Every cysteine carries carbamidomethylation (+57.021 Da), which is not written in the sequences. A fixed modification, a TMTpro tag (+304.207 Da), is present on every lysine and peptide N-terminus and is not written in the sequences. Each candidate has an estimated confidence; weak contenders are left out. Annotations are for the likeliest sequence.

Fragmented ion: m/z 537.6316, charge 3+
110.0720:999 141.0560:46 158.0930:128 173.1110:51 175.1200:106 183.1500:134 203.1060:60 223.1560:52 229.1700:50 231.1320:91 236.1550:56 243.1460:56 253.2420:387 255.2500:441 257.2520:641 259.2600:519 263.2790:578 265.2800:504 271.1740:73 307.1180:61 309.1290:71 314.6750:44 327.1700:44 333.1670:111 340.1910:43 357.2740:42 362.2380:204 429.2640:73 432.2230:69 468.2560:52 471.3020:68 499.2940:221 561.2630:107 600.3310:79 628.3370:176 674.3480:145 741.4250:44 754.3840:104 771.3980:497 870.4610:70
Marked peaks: 175.1200 y1 +R, 432.2230 y3 +QE, 561.2630 y4 +E, 674.3480 y5 +L, 771.3980 y6 +P, 870.4610 y7 +V, 362.2380 b1 +G, 499.2940 b2 +H, 628.3370 b3 +E, 314.6750 b3^2+, 741.4250 b4 +L, 158.0930 y1-17, 754.3840 y6-17, 471.3020 a2, 600.3310 a3, 110.0720 immonium H
Suggested sequence: GHELVPLEQER, very high
Modified residues: only the fixed ones
Calculated mass: 1609.8749 Da
Precursor error: -1.2 ppm
Bonds covered: 9 of 10
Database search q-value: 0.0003
Taxon: Cricetulus griseus
Measured neutral mass: 1609.873 Da
Order not shown by the fragments: Q9-E10

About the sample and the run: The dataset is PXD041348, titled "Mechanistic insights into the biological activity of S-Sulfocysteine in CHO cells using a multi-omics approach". Species sampled: Cricetulus griseus. Conditions of this sample: run type: fraction series; strain: CHO-K1 GS; material: cells; extract: tryptic peptides, high pH reversed-phase fraction; fraction: fraction 1. The proteins were cleaved with trypsin. Instrument of acquisition: timsTOF Pro.